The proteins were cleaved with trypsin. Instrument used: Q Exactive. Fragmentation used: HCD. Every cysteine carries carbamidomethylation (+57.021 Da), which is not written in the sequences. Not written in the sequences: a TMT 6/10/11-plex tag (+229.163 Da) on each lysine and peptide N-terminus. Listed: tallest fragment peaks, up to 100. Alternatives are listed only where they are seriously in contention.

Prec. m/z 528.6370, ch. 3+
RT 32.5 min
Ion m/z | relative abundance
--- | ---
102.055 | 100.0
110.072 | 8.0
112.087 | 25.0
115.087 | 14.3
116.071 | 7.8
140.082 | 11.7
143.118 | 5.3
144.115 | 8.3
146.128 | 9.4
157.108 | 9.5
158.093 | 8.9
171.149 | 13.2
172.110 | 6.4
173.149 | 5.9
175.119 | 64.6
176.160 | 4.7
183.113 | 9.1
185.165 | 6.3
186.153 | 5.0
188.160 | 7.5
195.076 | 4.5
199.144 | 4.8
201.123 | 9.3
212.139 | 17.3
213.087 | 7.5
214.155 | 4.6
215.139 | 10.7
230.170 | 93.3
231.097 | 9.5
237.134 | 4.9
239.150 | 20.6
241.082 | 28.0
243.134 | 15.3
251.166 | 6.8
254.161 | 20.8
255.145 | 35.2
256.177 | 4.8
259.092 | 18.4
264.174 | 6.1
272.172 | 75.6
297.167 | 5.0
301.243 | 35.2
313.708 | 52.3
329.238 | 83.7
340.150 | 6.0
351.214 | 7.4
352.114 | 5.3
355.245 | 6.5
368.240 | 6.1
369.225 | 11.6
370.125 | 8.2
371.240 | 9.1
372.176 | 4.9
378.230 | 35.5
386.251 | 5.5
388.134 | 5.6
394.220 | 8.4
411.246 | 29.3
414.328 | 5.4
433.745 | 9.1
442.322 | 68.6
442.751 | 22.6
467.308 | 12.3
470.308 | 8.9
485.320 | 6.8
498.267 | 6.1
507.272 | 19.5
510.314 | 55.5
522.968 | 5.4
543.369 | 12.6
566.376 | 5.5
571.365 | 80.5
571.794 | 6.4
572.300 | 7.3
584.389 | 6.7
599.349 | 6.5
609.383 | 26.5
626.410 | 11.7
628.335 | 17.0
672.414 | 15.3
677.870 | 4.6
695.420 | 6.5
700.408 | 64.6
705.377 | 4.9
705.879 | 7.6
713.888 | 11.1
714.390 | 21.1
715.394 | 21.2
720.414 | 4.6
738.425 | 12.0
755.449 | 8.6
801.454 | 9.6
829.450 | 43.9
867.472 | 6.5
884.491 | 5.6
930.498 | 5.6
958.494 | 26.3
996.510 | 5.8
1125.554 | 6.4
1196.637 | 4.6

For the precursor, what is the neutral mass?
It comes to 1582.889 Da, via (m/z − 1.00728) × 3.

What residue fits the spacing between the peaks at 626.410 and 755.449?
The residue matching the gap of 129.039 is glutamate (E), residue mass 129.043.

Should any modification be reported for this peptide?
Modifications to report: none.

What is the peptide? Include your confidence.
VIEEEEVVRPR (prob. 99%)

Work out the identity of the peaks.
102.055 -> imm(E), 112.087 -> imm(R-NH3), 157.108 -> y1-H2O, 158.093 -> y1-NH3, 171.149 -> int VV-CO, 175.119 -> y1, 199.144 -> int VV, 215.139 -> int IE-CO, 230.170 -> whole tag, 231.097 -> int EE-CO, 241.082 -> int EE-H2O, 243.134 -> int IE, 254.161 -> y2-H2O, 255.145 -> y2-NH3, 256.177 -> int VR, 259.092 -> int EE, 264.174 -> y4 2+, 272.172 -> y2, 301.243 -> a1, 313.708 -> y5 2+, 329.238 -> b1, 355.245 -> int VVR, 369.225 -> y6-H2O 2+, 370.125 -> int EEE-H2O, 372.176 -> int IEE, 378.230 -> y6 2+, 388.134 -> int EEE, 411.246 -> y3-NH3, 414.328 -> a2, 433.745 -> y7-H2O 2+, 442.322 -> b2, 442.751 -> y7 2+, 498.267 -> y8-H2O 2+, 507.272 -> y8 2+, 510.314 -> y4-NH3, 543.369 -> a3, 571.365 -> b3, 571.794 -> y9 2+, 572.300 -> y9 2+ 13C, 609.383 -> y5-NH3, 626.410 -> y5, 628.335 -> y10 2+, 672.414 -> a4, 700.408 -> b4, 738.425 -> y6-NH3, 755.449 -> y6, 801.454 -> a5, 829.450 -> b5, 867.472 -> y7-NH3, 884.491 -> y7, 930.498 -> a6, 958.494 -> b6, 996.510 -> y8-NH3, 1125.554 -> y9-NH3

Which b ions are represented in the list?
b1, b2, b3, b4, b5 and b6.

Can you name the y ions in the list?
y1, y2, y4, y5, y6, y7, y8, y9 and y10.

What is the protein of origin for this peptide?
NFX1-type zinc finger-containing protein 1 (Znfx1, Q8R151), residues 830 to 840.

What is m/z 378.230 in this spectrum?
Ion y6 2+ is the peak at m/z 378.230: the last 6 residues (EVVRPR), charge 2+.